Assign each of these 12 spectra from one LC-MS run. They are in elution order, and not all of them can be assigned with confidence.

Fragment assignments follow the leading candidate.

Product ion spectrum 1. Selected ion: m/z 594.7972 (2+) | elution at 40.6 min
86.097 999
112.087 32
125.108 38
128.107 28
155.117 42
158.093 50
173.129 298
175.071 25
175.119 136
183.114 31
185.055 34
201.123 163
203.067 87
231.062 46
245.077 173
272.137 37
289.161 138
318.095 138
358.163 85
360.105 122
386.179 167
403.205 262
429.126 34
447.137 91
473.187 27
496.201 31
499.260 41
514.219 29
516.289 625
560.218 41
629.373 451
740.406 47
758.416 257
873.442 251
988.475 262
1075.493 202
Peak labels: none made
Candidates, best first: no reliable match

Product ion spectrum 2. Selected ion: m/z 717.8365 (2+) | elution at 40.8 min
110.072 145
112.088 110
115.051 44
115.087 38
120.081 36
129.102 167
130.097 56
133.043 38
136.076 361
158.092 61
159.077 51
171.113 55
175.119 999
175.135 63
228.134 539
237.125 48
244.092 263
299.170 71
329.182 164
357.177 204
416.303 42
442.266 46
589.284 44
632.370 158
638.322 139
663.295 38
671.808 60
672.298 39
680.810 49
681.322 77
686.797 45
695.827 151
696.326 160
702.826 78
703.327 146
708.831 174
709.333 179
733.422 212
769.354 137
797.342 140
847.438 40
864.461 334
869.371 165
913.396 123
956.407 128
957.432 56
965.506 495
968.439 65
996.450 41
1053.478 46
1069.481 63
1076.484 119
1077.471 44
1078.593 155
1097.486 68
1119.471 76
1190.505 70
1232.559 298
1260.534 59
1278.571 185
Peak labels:
175.119,y1 +R
638.322,y5
115.051,b2 +GG
228.134,b3 +L
299.170,b4 +A
797.342,b8
996.450,b10 +QA
1097.486,b11 +T
1260.534,b12 +Y
158.092,y1-NH3
869.371,y7-NH3
956.407,y8-NH3
1119.471,y9-NH3
1190.505,y10-NH3
680.810,y12-NH3²⁺
769.354,a8
968.439,a10
1232.559,a12
708.831,precursor-H2O²⁺
171.113,int. GL
112.088,immonium R-NH3
136.076,immonium Y
709.333,precursor-H2O²⁺ M+1
Candidates, best first:
  GGLAYSPEQATYR plus a sodium ion in place of a proton (+21.982 Da), site not determined (0.90)

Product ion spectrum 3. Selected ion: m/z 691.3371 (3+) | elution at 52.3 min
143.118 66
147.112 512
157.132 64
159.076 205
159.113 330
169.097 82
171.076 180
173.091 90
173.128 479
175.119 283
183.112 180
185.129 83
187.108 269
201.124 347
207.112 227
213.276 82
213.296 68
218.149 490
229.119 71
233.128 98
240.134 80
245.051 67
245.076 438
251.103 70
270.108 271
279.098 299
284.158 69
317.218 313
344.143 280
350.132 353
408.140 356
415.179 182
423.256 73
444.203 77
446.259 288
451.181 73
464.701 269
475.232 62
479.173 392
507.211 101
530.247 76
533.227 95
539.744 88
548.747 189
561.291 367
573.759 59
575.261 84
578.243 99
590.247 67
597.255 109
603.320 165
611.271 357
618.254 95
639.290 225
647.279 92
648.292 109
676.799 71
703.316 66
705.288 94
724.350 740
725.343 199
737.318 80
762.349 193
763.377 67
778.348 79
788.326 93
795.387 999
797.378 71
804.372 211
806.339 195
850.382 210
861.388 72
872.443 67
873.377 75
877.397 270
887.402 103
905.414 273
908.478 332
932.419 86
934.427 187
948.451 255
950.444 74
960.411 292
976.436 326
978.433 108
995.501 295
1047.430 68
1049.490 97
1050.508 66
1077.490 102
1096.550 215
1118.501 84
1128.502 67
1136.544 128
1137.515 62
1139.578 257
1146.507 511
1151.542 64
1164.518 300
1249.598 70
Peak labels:
147.112,y1 +K
218.149,y2 +A
317.218,y3 +V
159.113,y3²⁺
446.259,y4 +E
561.291,y5 +D
724.350,y6 +Y
795.387,y7 +A
908.478,y8 +I
995.501,y9 +S
1096.550,y10 +T
187.108,b2 +VS
1077.490,b10
1164.518,b11 +S
201.124,y2-NH3
169.097,b2-H2O
240.134,b3-H2O
530.247,b10-H2O²⁺
1146.507,b11-H2O
573.759,b11-H2O²⁺
344.143,int. DEV
350.132,int. AYD
408.140,int. YDE
415.179,int. DEVA
479.173,int. AYDE
507.211,int. YDEV
Candidates, best first:
  VSADRGW(+15.99)TSTSIAYDEVAK (0.65)

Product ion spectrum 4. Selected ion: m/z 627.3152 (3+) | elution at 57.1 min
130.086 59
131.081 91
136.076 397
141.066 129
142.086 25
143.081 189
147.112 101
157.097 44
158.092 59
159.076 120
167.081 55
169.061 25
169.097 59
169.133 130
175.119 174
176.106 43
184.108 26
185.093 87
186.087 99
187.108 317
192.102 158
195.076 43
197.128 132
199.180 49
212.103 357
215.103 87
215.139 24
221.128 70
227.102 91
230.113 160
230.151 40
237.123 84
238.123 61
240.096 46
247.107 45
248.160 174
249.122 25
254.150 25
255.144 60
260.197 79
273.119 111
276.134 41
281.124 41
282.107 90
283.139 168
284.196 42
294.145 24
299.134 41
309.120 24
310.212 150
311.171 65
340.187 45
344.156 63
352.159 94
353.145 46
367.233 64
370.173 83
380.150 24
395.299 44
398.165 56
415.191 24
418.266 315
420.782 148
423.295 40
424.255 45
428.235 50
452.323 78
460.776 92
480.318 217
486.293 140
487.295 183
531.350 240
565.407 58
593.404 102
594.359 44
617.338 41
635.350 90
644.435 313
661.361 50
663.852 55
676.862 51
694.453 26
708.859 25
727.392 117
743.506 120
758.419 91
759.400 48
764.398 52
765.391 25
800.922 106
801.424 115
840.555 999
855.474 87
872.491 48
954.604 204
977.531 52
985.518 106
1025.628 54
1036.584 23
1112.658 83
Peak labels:
175.119,y1 +R
985.518,y9
635.350,y12²⁺ +GAR
708.859,y13²⁺ +M(+15.99)
759.400,y14²⁺ +T
215.103,b2 +DV
158.092,y1-NH3
676.862,y13-CH4SO²⁺
727.392,y14-CH4SO²⁺
344.156,b3-H2O
187.108,a2
Candidates, best first:
  DVFTM(+15.99)GARPVANMNALR picked at isotope +1 (0.45)

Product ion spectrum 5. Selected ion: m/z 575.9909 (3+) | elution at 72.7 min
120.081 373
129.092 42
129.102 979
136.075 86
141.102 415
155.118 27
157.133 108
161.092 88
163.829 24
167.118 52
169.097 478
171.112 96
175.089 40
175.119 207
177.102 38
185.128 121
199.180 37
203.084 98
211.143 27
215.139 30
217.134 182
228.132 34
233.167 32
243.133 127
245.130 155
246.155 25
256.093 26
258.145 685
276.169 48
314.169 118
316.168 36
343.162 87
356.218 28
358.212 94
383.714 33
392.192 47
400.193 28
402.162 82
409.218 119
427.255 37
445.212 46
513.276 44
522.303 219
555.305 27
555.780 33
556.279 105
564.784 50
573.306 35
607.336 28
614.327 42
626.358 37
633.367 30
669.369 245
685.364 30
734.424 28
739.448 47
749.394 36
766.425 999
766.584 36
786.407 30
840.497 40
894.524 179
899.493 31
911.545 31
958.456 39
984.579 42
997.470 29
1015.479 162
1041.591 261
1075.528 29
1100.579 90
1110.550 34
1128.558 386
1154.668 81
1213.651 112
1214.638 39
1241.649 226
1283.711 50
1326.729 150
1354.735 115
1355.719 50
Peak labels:
161.092,y2 +AA
258.145,y3 +P
171.112,b2 +IG
228.132,b3 +G
343.162,b4 +D
786.407,b9
1128.558,b12 +RGE
564.784,b12²⁺
1241.649,b13 +I
1354.735,b14 +L
734.424,b15²⁺ +L
1110.550,b12-H2O
555.780,b12-H2O²⁺
556.279,b12-NH3²⁺
669.369,b14-NH3²⁺
1213.651,a13
1326.729,a14
356.218,int. EIL
400.193,int. GRGE
Candidates, best first:
  IGGDTATIGRGEILLPAA picked at isotope +1 (0.99)
Chemical formula: C75H129N21O25; Explained intensity: 26%

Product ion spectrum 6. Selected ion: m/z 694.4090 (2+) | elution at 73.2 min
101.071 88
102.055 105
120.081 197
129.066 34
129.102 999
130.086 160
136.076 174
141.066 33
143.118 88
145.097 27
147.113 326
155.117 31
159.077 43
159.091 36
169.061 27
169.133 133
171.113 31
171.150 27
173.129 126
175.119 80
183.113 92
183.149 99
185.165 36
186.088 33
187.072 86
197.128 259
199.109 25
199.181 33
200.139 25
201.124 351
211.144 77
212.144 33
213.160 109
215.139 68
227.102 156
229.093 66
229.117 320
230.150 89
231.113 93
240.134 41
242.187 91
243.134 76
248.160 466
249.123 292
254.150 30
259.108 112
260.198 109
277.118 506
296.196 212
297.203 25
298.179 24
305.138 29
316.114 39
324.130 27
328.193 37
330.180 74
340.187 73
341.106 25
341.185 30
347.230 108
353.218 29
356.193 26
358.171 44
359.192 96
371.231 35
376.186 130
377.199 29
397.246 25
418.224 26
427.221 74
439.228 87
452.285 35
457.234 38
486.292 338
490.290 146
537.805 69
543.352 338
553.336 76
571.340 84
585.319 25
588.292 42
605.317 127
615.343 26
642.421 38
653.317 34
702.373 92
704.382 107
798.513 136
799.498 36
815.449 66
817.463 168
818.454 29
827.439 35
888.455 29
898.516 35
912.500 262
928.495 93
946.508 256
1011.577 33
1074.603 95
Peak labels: none made
Candidates, best first: no reliable match

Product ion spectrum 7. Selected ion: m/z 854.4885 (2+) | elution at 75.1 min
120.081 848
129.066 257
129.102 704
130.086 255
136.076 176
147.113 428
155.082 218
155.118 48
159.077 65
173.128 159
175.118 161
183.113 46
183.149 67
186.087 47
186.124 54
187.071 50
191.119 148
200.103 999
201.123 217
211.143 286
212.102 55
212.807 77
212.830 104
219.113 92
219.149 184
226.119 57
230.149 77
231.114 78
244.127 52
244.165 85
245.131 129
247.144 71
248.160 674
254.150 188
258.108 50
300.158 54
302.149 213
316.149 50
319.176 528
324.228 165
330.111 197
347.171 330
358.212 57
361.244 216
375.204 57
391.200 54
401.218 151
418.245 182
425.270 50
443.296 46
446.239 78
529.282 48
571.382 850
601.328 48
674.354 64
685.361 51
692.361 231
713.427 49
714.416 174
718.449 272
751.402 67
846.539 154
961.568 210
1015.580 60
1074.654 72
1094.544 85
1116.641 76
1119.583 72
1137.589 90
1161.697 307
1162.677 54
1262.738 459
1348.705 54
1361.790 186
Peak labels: none made
Candidates, best first: unassigned

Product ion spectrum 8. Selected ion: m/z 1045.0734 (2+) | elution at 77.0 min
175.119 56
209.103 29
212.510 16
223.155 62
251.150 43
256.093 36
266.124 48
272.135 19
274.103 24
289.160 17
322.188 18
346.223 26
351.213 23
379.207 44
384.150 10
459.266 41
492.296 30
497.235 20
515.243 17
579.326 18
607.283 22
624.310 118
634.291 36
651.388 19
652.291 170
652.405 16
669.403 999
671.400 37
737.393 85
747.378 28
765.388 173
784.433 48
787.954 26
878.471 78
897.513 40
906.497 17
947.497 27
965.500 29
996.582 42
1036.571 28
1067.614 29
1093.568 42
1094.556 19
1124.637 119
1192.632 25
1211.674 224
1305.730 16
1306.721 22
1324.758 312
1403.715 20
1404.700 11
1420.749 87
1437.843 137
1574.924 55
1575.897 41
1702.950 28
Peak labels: none made
Candidates, best first: no confident match

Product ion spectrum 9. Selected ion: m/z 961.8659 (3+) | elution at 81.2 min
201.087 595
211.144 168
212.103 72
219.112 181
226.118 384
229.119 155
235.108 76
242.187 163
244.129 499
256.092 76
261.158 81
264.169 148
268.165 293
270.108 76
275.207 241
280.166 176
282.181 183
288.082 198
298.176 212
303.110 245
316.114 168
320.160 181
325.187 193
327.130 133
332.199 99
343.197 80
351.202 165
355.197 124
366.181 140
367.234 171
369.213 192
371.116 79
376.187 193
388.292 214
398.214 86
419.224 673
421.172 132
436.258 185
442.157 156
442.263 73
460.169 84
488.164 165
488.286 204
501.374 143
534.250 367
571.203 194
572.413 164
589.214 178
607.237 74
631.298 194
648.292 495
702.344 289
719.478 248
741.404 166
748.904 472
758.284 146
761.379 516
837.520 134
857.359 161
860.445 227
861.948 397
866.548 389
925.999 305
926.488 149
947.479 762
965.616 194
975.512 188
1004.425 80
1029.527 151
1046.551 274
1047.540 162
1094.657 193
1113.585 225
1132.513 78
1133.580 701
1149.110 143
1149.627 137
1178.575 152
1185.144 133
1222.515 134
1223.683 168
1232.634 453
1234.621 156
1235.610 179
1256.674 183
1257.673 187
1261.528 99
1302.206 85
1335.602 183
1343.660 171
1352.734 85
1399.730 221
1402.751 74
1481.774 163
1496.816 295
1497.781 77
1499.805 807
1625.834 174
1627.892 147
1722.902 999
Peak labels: none made
Candidates, best first: no peptide assigned

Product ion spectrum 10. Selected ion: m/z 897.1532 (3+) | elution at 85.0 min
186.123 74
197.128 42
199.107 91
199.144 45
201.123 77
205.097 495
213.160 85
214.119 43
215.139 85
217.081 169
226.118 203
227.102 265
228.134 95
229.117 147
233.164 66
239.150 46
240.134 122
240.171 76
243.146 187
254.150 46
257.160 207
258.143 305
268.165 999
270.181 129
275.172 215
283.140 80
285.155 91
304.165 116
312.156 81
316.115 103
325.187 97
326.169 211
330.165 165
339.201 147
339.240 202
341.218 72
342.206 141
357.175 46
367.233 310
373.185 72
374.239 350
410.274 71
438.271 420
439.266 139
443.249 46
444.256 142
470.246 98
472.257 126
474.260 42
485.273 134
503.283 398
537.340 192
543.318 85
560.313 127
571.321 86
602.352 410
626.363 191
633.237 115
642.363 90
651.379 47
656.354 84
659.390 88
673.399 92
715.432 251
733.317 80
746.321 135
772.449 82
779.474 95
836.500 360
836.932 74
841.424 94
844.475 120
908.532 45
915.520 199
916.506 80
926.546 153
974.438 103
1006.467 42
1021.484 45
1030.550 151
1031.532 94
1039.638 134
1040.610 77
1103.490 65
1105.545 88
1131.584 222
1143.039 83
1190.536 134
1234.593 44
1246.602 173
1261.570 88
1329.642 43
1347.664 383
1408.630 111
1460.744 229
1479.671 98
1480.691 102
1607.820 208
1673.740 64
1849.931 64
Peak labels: none made
Candidates, best first: unknown

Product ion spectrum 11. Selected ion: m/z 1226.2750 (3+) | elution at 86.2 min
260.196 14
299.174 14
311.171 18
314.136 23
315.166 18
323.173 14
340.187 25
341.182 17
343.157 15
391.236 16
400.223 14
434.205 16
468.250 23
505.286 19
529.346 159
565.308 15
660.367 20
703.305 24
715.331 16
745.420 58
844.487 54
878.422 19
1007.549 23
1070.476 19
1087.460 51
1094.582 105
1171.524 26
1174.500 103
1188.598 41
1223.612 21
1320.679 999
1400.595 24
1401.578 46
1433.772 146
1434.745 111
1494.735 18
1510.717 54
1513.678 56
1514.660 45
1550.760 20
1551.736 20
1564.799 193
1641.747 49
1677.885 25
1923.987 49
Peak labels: none made
Candidates, best first: no confident match

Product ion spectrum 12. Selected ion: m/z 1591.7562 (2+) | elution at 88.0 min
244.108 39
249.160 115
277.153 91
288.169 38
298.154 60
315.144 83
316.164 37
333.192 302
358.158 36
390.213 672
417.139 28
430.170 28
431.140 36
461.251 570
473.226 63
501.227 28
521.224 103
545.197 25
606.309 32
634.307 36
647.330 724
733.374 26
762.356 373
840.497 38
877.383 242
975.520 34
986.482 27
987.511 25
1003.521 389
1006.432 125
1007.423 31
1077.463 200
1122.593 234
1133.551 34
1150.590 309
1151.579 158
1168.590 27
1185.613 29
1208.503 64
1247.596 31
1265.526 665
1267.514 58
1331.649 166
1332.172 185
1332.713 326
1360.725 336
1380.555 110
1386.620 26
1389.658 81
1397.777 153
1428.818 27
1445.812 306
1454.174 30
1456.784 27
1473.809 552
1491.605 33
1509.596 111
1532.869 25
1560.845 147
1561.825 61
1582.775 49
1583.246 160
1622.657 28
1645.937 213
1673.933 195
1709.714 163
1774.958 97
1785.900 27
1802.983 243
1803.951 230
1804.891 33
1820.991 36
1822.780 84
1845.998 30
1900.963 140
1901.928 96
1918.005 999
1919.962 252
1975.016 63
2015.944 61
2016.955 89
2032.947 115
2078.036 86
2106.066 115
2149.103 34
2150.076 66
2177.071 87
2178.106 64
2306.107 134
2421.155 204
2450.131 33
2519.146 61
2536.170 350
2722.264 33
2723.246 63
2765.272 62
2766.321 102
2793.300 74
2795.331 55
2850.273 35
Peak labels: none made
Candidates, best first: not identified

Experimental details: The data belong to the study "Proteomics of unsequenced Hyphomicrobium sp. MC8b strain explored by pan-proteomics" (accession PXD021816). Species: Hyphomicrobium sp. MC8b. Differential label-free shotgun proteomics of the unsequenced dichloromethane-degrading bacterium Hyphomicrobium sp. MC8b grown with dichloromethane or methanol as sole carbon source (five biological replicates each in the study), searched against a pan-proteome database of 13 Hyphomicrobium genomes. The aim was to identify proteins needed for dichloromethane degradation, notably the DcmA dehalogenase. Cell pellets lysed in LDS buffer with bead beating; short SDS-PAGE, single gel band in-gel trypsin digestion; nanoLC C18 90-min gradient on Q Exactive HF, Top20 data-dependent HCD, label-free quantification. For digestion, trypsin was used. Measurements were performed with Q Exactive HF as the instrument.